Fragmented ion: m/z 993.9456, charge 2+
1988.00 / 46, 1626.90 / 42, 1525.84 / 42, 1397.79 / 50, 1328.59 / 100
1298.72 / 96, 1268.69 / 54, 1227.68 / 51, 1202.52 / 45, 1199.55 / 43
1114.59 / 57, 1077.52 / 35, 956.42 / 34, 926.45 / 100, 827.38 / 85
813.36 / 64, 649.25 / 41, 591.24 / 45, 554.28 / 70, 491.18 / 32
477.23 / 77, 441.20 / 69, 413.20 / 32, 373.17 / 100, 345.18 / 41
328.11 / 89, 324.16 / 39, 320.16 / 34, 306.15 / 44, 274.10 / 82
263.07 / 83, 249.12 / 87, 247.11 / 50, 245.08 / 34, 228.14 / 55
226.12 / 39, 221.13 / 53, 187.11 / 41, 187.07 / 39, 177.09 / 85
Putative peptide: VSGEPDDLLSADEYTAFTG
Certainty: high
Other possibilities: none found
Calculated monoisotopic mass: 1985.8742 Da; Error: +1.2 ppm; Bonds covered: 8 of 18; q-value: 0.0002; Order not fixed by the main ion series: V1-S2, G3-E4, P5-L8, S10-D12, Y14-A16, T18-G19
Explained peaks:
| m/z | ion |
|---|---|
| 373.17 | b4 |
| 926.45 | b9 |
| 1328.59 | b13 |
| 328.11 | internal PDD |
| 177.09 | y2 |
| 274.10 | internal SGE |
| 554.28 | internal PDDLL |
| 441.20 | internal PDDL |
| 813.36 | b8 |
| 306.15 | y3-H2O |
| 1199.55 | b12 |
| 345.18 | a4 |
| 187.11 | b2 |
| 324.16 | y3 |
| 226.12 | b3-H2O |
| 320.16 | internal TAF |

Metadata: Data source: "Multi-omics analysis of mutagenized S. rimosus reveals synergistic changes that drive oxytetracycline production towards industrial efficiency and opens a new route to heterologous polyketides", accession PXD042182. The sample derives from Streptomyces rimosus subsp. rimosus. Conditions of this sample: material: cells. Peptides were generated by digestion with trypsin. Instrument for these spectra: Q Exactive HF. Processing: isotope clusters collapsed and converted to charge 1; other peaks left as measured.